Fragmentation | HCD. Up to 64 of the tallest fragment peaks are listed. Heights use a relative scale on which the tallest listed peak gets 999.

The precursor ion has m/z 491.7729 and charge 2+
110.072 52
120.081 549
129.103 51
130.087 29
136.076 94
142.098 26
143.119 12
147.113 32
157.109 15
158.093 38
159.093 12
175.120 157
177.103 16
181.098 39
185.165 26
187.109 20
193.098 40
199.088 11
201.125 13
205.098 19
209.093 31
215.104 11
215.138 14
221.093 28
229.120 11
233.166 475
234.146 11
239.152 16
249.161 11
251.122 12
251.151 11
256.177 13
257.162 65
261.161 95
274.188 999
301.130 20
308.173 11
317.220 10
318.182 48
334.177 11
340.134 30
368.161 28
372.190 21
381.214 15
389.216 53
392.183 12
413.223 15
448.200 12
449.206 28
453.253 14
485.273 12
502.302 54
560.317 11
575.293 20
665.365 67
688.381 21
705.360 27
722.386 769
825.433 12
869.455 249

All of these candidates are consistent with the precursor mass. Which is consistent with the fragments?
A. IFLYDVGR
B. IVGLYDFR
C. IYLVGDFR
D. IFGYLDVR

D fits best. The counts of b and y ions that match are 4 for A, 2 for B, 2 for C and 9 for D.

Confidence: 99%
Peak assignments: 120.081 [Imm-F] | 136.076 [Imm-Y] | 157.109 [y(1)-H2O] | 158.093 [y(1)-NH3] | 175.120 [y(1)] | 177.103 [internal FG-CO] | 187.109 [internal DV-CO] | 193.098 [internal GY-CO] | 201.125 [internal LD-CO] | 205.098 [internal FG] | 215.104 [internal DV] | 221.093 [internal GY] | 229.120 [internal LD] | 233.166 [a(2)] | 256.177 [y(2)-H2O] | 257.162 [y(2)-NH3] | 261.161 [b(2)] | 274.188 [y(2)] | 318.182 [b(3)] | 334.177 [internal GYL] | 368.161 [internal FGY] | 372.190 [y(3)-NH3] | 389.216 [y(3)] | 392.183 [internal YLD] | 449.206 [internal GYLD] | 485.273 [y(4)-NH3] | 502.302 [y(4)] | 665.365 [y(5)] | 705.360 [y(6)-NH3] | 722.386 [y(6)] | 869.455 [y(7)]